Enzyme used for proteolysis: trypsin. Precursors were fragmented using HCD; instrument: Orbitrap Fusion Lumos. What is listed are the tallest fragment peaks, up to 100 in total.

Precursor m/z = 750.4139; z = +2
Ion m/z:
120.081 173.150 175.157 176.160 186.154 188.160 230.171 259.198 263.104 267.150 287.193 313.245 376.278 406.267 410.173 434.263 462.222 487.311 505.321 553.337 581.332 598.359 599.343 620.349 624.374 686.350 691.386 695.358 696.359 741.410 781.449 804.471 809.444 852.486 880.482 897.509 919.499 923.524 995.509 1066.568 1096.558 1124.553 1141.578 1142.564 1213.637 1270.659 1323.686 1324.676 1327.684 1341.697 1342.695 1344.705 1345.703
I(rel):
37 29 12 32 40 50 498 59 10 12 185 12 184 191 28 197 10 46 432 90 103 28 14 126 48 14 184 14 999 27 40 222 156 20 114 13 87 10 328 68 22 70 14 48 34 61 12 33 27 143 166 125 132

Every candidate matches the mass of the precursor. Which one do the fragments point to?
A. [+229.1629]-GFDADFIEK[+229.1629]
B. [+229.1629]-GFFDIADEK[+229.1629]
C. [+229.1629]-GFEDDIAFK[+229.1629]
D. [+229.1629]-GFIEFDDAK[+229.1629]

B - [+229.1629]-GFFDIADEK[+229.1629]. Matched ions (b and y): 9 for A, 16 for B, 6 for C and 6 for D.

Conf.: almost certain, 99%
Fragment matches: 120.081 imm(F), 230.171 cleaved tag, 259.198 a1, 263.104 internal FD, 287.193 b1, 376.278 y1, 406.267 a2, 410.173 internal FFD, 434.263 b2, 487.311 y2-H2O, 505.321 y2, 553.337 a3, 581.332 b3, 620.349 y3, 691.386 y4, 696.359 b4, 741.410 parent-H2O 2+, 781.449 a5, 804.471 y5, 809.444 b5, 852.486 a6, 880.482 b6, 919.499 y6, 995.509 b7, 1066.568 y7, 1096.558 a8, 1124.553 b8, 1213.637 y8